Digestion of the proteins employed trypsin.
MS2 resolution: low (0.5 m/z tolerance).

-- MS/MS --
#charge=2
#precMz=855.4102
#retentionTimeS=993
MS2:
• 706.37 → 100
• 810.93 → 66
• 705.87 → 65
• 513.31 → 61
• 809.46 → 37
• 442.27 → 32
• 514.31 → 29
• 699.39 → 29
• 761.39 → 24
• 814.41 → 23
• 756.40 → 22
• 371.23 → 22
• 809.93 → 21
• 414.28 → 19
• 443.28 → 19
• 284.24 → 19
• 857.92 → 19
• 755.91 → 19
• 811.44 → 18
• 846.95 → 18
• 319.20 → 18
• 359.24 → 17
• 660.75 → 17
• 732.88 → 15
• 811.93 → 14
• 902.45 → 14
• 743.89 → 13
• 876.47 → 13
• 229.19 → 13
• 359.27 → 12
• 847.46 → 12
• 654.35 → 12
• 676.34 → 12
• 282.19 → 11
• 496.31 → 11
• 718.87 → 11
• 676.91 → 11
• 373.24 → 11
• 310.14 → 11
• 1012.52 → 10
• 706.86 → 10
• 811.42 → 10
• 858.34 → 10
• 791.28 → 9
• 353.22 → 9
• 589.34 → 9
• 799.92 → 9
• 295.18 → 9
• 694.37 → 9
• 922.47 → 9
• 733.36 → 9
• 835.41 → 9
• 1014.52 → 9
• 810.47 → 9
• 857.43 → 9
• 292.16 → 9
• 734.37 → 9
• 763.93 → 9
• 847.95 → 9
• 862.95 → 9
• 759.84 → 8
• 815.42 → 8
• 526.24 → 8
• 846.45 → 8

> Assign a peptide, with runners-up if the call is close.
#1 TPTAAAWDSPESHIGVA (99%)

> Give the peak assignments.
y4 359.24
y5 496.31
y8 809.46
y14(2+) 705.87
y15(2+) 756.40
b4 371.23
b5 442.27
b6 513.31
b7 699.39
b8 814.41
b16(2+) 810.93
y7-18 694.37
b3-18 282.19
b4-18 353.22
a5 414.28
prec-18(2+) 846.45
b8 M+1 815.42